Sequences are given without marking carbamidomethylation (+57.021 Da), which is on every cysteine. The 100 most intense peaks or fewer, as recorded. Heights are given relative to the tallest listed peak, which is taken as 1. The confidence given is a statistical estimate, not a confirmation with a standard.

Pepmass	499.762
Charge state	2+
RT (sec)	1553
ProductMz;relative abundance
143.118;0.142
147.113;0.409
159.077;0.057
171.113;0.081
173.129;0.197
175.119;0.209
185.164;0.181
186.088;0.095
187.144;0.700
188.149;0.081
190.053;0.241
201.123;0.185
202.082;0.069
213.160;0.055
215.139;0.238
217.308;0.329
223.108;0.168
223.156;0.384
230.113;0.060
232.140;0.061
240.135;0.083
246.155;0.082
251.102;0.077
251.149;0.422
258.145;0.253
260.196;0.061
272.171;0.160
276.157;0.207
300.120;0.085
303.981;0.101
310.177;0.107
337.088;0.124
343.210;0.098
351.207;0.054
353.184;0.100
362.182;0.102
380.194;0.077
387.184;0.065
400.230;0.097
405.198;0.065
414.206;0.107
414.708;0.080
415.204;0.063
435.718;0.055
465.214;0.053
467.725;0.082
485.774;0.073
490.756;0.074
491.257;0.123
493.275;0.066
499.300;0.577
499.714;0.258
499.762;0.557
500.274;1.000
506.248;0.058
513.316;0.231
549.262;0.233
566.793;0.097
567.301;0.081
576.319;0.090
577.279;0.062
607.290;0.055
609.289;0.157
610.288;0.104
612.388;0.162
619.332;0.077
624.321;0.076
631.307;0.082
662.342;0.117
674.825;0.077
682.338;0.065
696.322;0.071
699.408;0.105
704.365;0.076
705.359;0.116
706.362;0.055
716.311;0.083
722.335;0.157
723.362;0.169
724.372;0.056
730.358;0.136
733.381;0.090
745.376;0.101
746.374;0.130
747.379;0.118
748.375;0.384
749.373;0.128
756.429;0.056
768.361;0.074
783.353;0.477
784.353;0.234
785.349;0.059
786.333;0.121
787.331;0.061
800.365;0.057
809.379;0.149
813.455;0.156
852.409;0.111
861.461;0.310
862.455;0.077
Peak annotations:
| m/z | ion |
|---|---|
| 147.11 | y1 |
| 223.16 | a2 |
| 251.15 | b2 |
| 258.15 | y2-18 |
| 276.16 | y2 |
| 353.18 | b6-18(2+) |
| 362.18 | b6(2+) |
| 380.19 | b3 |
| 387.18 | y3-18 |
| 405.20 | y3 |
| 490.76 | p-18(2+) |
| 491.26 | p-17(2+) |
| 493.28 | b4 |
| 499.76 | p(2+) |
| 506.25 | y4 |
| 576.32 | b5-18 |
| 619.33 | y5 |
| 705.36 | b6-18 |
| 706.36 | b6-18 isotope |
| 723.36 | b6 |
| 724.37 | b6 isotope |
| 730.36 | y6-18 |
| 748.38 | y6 |
| 749.37 | y6 isotope |
| 852.41 | b7 |
| 861.46 | y7 |
Top hit: HLELTEEK - 99%
Formula: C43H71N11O16; Monoisotopic mass: 997.5080 Da; Matched intensity: 30%; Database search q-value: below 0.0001; Taxon: Bos taurus; Precursor neutral mass: 997.509 Da; Stretches of unproven order: none

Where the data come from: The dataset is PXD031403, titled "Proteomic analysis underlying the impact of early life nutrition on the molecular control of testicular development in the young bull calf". Sample origin: Bos taurus. Conditions of this sample: material: testes parenchyma. Proteolysis was carried out with trypsin. For these measurements the instrument was Q Exactive and fragmentation was done by HCD.